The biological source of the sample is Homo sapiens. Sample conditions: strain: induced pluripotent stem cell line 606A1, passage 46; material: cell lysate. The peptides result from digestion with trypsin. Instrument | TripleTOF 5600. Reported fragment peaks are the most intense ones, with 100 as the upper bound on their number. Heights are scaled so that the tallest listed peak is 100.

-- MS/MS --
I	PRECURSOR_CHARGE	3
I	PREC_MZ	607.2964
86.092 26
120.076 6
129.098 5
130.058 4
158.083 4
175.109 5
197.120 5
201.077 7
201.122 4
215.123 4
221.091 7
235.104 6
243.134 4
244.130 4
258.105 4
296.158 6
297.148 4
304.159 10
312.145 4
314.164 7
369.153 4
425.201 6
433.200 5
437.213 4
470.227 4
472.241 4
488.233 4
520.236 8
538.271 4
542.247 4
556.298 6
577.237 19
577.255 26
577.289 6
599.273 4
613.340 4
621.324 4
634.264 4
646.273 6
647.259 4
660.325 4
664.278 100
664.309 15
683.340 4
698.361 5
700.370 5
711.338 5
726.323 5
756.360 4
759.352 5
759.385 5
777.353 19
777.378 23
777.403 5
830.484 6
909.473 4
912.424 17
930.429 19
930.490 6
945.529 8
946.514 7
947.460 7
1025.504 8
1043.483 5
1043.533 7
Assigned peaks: 304.159 y2+, 433.200 y3+, 520.236 y4+, 577.255 y5+, 664.278 y6+, 777.378 y7+, 947.460 y9+, 314.164 b3+, 556.298 b5+, 930.429 b9+, 1043.533 b10+, 646.273 y6-H2O+, 647.259 y6-NH3+, 759.352 y7-H2O+, 437.213 y8-NH3++, 296.158 b3-H2O+, 425.201 b4-H2O+, 912.424 b9-H2O+, 1025.504 b10-H2O+, 201.122 int(LS), 243.134 int(LE)
Ranked matches:
1. EALELTDTGLLSGSEER (99%)
Formula: C75H126N20O32 | Bonds covered: 10 of 16 | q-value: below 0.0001 | Organism: Homo sapiens | Neutral mass: 1818.867 Da